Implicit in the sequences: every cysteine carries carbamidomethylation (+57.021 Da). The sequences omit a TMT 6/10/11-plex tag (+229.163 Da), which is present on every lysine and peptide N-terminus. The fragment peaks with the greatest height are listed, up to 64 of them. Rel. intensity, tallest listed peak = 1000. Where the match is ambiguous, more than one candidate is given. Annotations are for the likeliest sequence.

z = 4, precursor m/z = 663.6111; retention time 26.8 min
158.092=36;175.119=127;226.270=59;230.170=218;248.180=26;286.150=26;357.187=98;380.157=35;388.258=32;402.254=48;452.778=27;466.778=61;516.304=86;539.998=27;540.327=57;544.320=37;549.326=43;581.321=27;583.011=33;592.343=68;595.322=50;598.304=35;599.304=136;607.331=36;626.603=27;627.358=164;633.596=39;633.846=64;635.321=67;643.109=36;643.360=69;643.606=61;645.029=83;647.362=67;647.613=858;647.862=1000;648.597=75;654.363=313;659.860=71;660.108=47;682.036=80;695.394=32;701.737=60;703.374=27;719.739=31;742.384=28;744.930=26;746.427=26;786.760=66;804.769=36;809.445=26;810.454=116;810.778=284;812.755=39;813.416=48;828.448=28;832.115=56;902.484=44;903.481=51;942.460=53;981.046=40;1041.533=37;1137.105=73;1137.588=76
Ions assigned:
- y1 +R, 175.119
- y4 +IQQ, 544.320
- b3++ +SKE, 402.254
- b4++ +E, 466.778
- b6++ +QE, 595.322
- b7+++ +K, 516.304
- b8+++ +V, 549.326
- b9+++ +E, 592.343
- b11++ +AD, 981.046
- b11+++, 654.363
- b12+++ +M(+15.99), 703.374
- y1-NH3, 158.092
- y2-NH3, 286.150
- y5-CH4SO, 627.358
- y6-CH4SO, 742.384
- y7-CH4SO, 813.416
- y8-CH4SO, 942.460
- y9-CH4SO, 1041.533
- p-CH4SO++++, 647.613
- cleaved tag, 230.170
- p-CH4SO++++ isotope, 647.862
Hits: {"SKEEQEKVEADM(+15.99)IQQR": 0.99}
Modified residues: oxidation on M12
Precursor mass error: -1.9 ppm
Explained intensity: 58%
Bonds covered: 9 of 15
From protein: Small ribosomal subunit protein uS5m (MRPS5, P82675)
Residues: 161-176
Organism: Homo sapiens

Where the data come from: Material from Homo sapiens was analysed. Experimental condition: strain: SaOS-2; material: osteosarcoma cells; tmt mix: MST4 overexpression and empty vector control, three replicates each. The digest was prepared with trypsin. The spectra come from Orbitrap Fusion, and fragmentation was by HCD.